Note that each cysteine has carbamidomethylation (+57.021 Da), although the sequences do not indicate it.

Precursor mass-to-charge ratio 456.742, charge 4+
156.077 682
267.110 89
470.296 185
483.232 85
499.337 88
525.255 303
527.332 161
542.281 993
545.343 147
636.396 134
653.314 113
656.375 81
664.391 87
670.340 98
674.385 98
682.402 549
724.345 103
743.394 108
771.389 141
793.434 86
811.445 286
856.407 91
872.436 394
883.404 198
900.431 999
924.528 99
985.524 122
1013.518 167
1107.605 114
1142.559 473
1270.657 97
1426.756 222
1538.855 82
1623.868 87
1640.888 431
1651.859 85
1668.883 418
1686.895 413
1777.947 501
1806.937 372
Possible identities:
1. RGRGDQTEIEKRIEH - very strong
Formula: C74H126N28O26
Theoretical neutral mass: 1822.9398 Da
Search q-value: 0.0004
Observed mass: 1822.939 Da
Stretches of unproven order: R1-D5, I13-E14
Ions assigned:
* 156.077 = y1 +H
* 682.402 = y5
* 811.445 = y6 +E
* 924.528 = y7 +I
* 542.281 = b5
* 670.340 = b6 +Q
* 771.389 = b7 +T
* 900.431 = b8 +E
* 1013.518 = b9 +I
* 1142.559 = b10 +E
* 1270.657 = b11 +K
* 1426.756 = b12 +R
* 1668.883 = b14 +IE
* 267.110 = y2-H2O
* 664.391 = y5-H2O
* 793.434 = y6-H2O
* 525.255 = b5-NH3
* 653.314 = b6-NH3
* 883.404 = b8-NH3
* 1651.859 = b14-NH3
* 743.394 = a7
* 872.436 = a8
* 985.524 = a9
* 1640.888 = a14
* 527.332 = int. IEKR

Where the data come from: Species of origin: Caenorhabditis elegans. Conditions of this sample: strain: syp-4::ha(ie29); gfp::cosa-1(meIs8); genotype: HA-tagged SYP-4, GFP-tagged COSA-1; material: meiotic nuclei from germline; time: young adult (48 hours after L1); medium: peptone-enriched nematode growth medium with E. coli OP50; treatment: bait: anti-HA antibody (SYP-4::HA); extract: anti-HA immunoprecipitation, in-gel digestion. Enzyme used for proteolysis: chymotrypsin.